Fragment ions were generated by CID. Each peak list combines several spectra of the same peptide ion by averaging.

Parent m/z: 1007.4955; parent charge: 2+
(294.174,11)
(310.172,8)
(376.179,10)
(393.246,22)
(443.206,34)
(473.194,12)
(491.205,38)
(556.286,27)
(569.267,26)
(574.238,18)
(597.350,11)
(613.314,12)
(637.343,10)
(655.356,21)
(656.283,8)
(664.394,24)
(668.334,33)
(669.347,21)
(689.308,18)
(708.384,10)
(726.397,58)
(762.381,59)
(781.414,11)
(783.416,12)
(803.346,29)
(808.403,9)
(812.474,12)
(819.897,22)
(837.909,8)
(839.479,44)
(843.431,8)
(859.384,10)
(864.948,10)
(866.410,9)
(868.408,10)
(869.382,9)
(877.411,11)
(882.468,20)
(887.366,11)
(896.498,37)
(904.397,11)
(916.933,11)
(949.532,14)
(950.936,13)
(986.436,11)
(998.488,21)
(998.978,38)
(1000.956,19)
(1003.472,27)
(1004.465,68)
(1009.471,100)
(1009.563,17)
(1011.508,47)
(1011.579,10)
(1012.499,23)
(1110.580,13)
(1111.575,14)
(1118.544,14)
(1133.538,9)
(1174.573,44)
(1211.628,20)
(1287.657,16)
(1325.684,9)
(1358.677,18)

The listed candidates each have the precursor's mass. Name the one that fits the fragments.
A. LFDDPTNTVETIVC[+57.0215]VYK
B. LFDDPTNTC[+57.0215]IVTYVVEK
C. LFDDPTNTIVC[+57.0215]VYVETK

A
Ion types: b and y; matched: 19 for A, 13 for B and 12 for C.

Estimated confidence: 0.99
Identified fragments:
- 762.381: y13^2+
- 1011.508: y8
- 998.978: prec-NH3^2+
- 491.205: b4
- 668.334: y5
- 803.346: b7
- 1003.472: b9
- 569.267: y4
- 1012.499: y8 13C
- 819.897: y14^2+
- 998.488: prec-H2O^2+
- 669.347: y5 13C
- 1211.628: y10
- 882.468: y7
- 689.308: b6
- 1111.575: y9 13C
- 1110.580: y9
- 950.936: y16^2+
- 473.194: b4-H2O
- 986.436: b9-NH3
- 781.414: y6
- 877.411: y15^2+
- 887.366: b8-NH3
- 904.397: b8
- 376.179: b3
- 868.408: y15-H2O^2+
- 1325.684: y11
- 310.172: y2